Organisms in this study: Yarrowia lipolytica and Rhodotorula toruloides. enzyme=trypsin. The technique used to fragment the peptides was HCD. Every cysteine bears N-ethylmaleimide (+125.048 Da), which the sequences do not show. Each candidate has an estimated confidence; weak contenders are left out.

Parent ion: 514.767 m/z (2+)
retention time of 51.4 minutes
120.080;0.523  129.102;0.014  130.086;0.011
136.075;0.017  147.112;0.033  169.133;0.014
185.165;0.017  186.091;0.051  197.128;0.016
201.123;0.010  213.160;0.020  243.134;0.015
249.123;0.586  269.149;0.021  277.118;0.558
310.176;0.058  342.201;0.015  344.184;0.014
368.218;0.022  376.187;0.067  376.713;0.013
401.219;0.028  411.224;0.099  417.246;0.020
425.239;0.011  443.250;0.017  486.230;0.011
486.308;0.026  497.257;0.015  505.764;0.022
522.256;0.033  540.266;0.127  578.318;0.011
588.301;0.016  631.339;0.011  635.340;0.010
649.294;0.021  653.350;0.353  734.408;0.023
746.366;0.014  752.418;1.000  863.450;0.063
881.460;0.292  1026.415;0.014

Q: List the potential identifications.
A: FEVLETYK
Conf.: 0.99

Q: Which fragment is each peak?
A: {"120.080": "imm(F)", "129.102": "y1-H2O", "130.086": "y1-NH3", "136.075": "imm(Y)", "147.112": "y1", "185.165": "internal-VL-CO", "213.160": "internal-VL", "243.134": "internal-LE", "249.123": "a2", "277.118": "b2", "310.176": "y2", "342.201": "internal-EVL", "344.184": "internal-LET", "376.187": "b3", "376.713": "y6 2+", "411.224": "y3", "443.250": "internal-VLET", "505.764": "parent-H2O 2+", "522.256": "y4-H2O", "540.266": "y4", "635.340": "y5-H2O", "653.350": "y5", "734.408": "y6-H2O", "752.418": "y6", "863.450": "y7-H2O", "881.460": "y7"}

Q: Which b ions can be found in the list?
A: b2 and b3.

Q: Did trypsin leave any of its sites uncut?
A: It has none.